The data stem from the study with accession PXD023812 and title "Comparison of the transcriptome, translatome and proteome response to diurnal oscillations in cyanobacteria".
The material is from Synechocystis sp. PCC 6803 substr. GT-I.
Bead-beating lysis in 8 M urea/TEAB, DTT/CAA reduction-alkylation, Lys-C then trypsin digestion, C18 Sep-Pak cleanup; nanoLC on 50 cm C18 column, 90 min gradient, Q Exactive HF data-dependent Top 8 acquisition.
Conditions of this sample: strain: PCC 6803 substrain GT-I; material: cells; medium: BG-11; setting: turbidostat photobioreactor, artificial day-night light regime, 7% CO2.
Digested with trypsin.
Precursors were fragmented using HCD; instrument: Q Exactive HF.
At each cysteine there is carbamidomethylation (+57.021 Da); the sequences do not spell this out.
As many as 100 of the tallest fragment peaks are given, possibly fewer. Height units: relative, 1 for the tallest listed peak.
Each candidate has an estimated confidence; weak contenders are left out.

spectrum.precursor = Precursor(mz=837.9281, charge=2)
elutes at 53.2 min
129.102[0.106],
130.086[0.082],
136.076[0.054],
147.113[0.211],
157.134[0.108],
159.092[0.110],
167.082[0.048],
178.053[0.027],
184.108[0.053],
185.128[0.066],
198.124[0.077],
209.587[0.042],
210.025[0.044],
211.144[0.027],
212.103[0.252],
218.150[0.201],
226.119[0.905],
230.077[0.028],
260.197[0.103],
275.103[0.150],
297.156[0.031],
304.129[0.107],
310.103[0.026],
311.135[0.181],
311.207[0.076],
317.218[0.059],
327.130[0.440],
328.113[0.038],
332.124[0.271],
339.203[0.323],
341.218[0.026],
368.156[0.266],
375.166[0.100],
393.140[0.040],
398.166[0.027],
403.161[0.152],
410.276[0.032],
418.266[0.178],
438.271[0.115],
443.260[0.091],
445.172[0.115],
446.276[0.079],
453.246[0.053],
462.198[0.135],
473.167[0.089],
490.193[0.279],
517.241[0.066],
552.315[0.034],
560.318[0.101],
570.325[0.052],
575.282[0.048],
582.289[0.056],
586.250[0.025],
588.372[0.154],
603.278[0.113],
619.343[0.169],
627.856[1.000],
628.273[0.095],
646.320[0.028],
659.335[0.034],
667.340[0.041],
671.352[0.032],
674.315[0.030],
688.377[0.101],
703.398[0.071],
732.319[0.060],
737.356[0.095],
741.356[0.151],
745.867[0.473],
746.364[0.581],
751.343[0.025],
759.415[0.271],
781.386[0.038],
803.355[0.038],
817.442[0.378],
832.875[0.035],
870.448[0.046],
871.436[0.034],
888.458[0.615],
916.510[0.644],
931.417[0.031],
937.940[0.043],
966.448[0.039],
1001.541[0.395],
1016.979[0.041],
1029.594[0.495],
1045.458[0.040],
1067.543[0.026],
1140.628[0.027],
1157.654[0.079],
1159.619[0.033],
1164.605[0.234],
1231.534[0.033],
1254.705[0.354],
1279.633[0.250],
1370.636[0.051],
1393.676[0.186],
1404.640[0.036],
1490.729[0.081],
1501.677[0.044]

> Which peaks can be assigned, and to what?
y(1) = 147.113 | y(2) = 260.197 | y(3) = 446.276 | y(4) = 560.318 | y(5) = 688.377 | y(6) = 759.415 | y(7) = 888.458 | y(8) = 1001.541 | y(9) = 1164.605 | y(10) = 1279.633 | y(11) = 1393.676 | y(12) = 1490.729 | y(12)^2 = 745.867 | y(13)^2 = 781.386 | b(2) = 185.128 | b(6) = 674.315 | y(1)-18 = 129.102 | y(1)-17 = 130.086 | y(5)-17 = 671.352 | y(7)-18 = 870.448 | y(7)-17 = 871.436 | y(12)-17^2 = 737.356 | a(2) = 157.134 | a(6) = 646.320 | int. PNN[Deamidated] = 327.130 | int. NN[Deamidated]Y = 393.140 | int. APNN[Deamidated] = 398.166 | int. PNN[Deamidated]Y = 490.193 | int. PNN[Deamidated]YI = 603.278 | int. PNN[Deamidated]YIE = 732.319 | immonium Y = 136.076 | immonium W = 159.092 | y(12)^2+i = 746.364

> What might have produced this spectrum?
LAPNN[Deamidated]YIEAQNWLK 0.98

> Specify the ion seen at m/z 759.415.
The ion y(6) gives the peak at m/z 759.415; it corresponds to the last 6 residues (AQNWLK), charge 1+.